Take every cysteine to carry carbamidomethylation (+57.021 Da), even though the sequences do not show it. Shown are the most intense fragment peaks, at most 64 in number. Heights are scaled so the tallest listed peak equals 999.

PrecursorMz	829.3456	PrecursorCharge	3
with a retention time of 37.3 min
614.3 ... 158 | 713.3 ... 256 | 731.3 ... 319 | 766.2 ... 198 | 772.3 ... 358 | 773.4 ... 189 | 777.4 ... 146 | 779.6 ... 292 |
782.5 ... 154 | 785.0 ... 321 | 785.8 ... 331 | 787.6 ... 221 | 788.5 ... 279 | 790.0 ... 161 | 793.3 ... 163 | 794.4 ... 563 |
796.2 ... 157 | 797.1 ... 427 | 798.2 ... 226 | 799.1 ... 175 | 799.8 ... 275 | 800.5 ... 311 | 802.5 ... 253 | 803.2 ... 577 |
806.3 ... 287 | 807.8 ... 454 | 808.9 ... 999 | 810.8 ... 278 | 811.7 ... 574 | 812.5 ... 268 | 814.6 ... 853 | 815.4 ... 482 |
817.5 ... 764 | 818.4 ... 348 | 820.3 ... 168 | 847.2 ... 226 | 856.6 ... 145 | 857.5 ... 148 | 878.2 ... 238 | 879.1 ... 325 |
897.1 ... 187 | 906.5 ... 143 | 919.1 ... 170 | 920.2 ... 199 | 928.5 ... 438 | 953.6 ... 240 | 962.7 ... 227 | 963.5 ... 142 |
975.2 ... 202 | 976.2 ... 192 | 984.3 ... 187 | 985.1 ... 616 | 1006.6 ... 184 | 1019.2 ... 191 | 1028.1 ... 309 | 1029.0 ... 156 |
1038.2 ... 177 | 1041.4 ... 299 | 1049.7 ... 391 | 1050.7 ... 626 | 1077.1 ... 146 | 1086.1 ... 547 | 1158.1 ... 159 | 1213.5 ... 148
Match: GDGSAMLVTTTDAFTM[Oxidation]DDLLSGAK plus an iron(III) ion in place of three protons (+52.911 Da), site not determined [weak, 40%]
Assigned peaks:
614.3 ... 158 (b7-H2O) | 713.3 ... 256 (b8-H2O) | 731.3 ... 319 (b8) | 766.2 ... 198 (n/a) | 772.3 ... 358 (n/a) | 773.4 ... 189 (n/a) | 777.4 ... 146 (y14 2+) | 779.6 ... 292 (n/a) |
782.5 ... 154 (n/a) | 785.0 ... 321 (n/a) | 785.8 ... 331 (n/a) | 787.6 ... 221 (n/a) | 788.5 ... 279 (n/a) | 790.0 ... 161 (n/a) | 793.3 ... 163 (n/a) | 794.4 ... 563 (n/a) |
796.2 ... 157 (n/a) | 797.1 ... 427 (n/a) | 798.2 ... 226 (n/a) | 799.1 ... 175 (n/a) | 799.8 ... 275 (n/a) | 800.5 ... 311 (n/a) | 802.5 ... 253 (n/a) | 803.2 ... 577 (n/a) |
806.3 ... 287 (n/a) | 807.8 ... 454 (n/a) | 808.9 ... 999 (n/a) | 810.8 ... 278 (n/a) | 811.7 ... 574 (n/a) | 812.5 ... 268 (n/a) | 814.6 ... 853 (n/a) | 815.4 ... 482 (n/a) |
817.5 ... 764 (n/a) | 818.4 ... 348 (n/a) | 820.3 ... 168 (n/a) | 847.2 ... 226 (n/a) | 856.6 ... 145 (n/a) | 857.5 ... 148 (n/a) | 878.2 ... 238 (n/a) | 879.1 ... 325 (n/a) |
897.1 ... 187 (n/a) | 906.5 ... 143 (n/a) | 919.1 ... 170 (n/a) | 920.2 ... 199 (n/a) | 928.5 ... 438 (n/a) | 953.6 ... 240 (n/a) | 962.7 ... 227 (n/a) | 963.5 ... 142 (n/a) |
975.2 ... 202 (n/a) | 976.2 ... 192 (n/a) | 984.3 ... 187 (n/a) | 985.1 ... 616 (n/a) | 1006.6 ... 184 (b19 2+ or a11) | 1019.2 ... 191 (n/a) | 1028.1 ... 309 (n/a) | 1029.0 ... 156 (n/a) |
1038.2 ... 177 (n/a) | 1041.4 ... 299 (n/a) | 1049.7 ... 391 (n/a) | 1050.7 ... 626 (n/a) | 1077.1 ... 146 (n/a) | 1086.1 ... 547 (n/a) | 1158.1 ... 159 (n/a) | 1213.5 ... 148 (y11)

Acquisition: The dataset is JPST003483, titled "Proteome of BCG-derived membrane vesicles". In terms of species, the sample is from Mycobacterium tuberculosis variant bovis BCG. enzyme=trypsin. Data acquired on LTQ Orbitrap Velos Pro. Low-resolution MS/MS; allow 0.5 m/z on fragment masses.